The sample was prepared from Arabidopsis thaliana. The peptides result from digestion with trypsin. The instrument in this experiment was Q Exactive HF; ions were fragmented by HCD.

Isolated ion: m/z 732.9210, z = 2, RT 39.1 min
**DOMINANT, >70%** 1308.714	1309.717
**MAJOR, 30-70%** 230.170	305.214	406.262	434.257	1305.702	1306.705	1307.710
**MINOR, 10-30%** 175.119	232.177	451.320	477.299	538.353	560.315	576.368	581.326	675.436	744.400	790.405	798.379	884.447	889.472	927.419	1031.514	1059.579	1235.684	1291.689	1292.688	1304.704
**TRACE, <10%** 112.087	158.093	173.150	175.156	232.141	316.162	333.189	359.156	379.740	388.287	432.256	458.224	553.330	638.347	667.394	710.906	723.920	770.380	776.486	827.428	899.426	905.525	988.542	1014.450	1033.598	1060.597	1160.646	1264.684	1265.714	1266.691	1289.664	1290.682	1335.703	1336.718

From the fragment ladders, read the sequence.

Neutral mass 1463.827 Da (precursor m/z 732.9210, 2+).

y series | from C-terminus | start H2O + H+ (19.018):
y1 175.119: +156.101 = R
y2 232.141: +57.022 = G
y3 333.189: +101.048 = T
y4 432.256: +99.067 = V
y5 560.315: +128.059 = Q
y7 790.405: +230.090 = a mass that would fit E + T, or M + V
y8 889.472: +99.067 = V
y9 988.542: +99.070 = V
y10 1059.579: +71.037 = A
Between the last y ion and the whole peptide (MH+): 405.26 = T with the terminal +304.21

b series, N-terminal end first, starting from the mass of a proton (1.007):
b1 406.262: +405.255 = T with the terminal +304.21
b2 477.299: +71.037 = A
b3 576.368: +99.069 = V
b4 675.436: +99.068 = V
b5 776.486: +101.050 = T
b6 905.525: +129.039 = E

The assignment is [TMTpro]-TAVVTEQVTGR, and calculation gives its mass as 1463.827 Da.

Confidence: almost certain
Ions assigned: imm R-17 = 112.087, y1-17 = 158.093, y1 = 175.119, y2 = 232.141, tag ion = 305.214, y3-17 = 316.162, y3 = 333.189, int. TEQ = 359.156, b1 = 406.262, y4 = 432.256, int. VTEQ = 458.224, b2 = 477.299, y5 = 560.315, b3 = 576.368, b4 = 675.436, precursor-18^2 = 723.920, b5 = 776.486, y7 = 790.405, y8 = 889.472, b6 = 905.525, y9 = 988.542, y10 = 1059.579
Likely interfering peptide: [TMTpro]-EFGC[Carbamidomethyl]ESK[TMTpro] [z=2] - y1 = 451.320, y2 = 538.353, b2 = 581.326, b3 = 638.347, y3 = 667.394, b4 = 798.379, y4 = 827.428, y5 = 884.447, b5 = 927.419, b6 = 1014.450, y6 = 1031.514